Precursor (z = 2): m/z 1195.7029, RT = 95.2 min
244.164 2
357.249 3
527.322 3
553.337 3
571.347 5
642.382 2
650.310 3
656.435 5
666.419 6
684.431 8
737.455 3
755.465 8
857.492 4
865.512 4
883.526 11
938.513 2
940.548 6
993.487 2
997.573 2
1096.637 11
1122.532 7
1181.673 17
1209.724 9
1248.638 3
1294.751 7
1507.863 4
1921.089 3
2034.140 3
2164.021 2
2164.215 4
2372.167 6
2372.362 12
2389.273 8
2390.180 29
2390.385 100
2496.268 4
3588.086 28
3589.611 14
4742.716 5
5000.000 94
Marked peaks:
- y2, 244.164
- y3, 357.249
- y7, 857.492
- y10, 1181.673
- y11, 1294.751
- y14, 1507.863
- y21, 2164.215
- b6, 571.347
- b7, 684.431
- b8, 755.465
- b9, 883.526
- b10, 940.548
- b11, 997.573
- b12, 1096.637
- b13, 1209.724
- b20, 2034.140
- b6-H2O, 553.337
- b7-H2O, 666.419
- b8-H2O, 737.455
- b9-H2O, 865.512
- a7, 656.435
- p, 2390.385
ID: LLSGVTIAQGGVLPNIQQMLLPK [almost certain]
Modifications: none; Calculated monoisotopic mass: 2389.3767 Da; Precursor mass error: +6.1 ppm; Explained intensity: 50%; Cleavages seen: 12 of 22; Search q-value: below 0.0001; Protein match: Histone H2A (H2Abd2, B5LNG1); Location: 99-121

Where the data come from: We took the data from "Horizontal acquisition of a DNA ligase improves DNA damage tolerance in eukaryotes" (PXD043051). Sampled organism(s): Adineta vaga. Sample details: material: whole animal soluble protein extract. Protein digestion was performed with trypsin. Spectrometer: timsTOF Pro.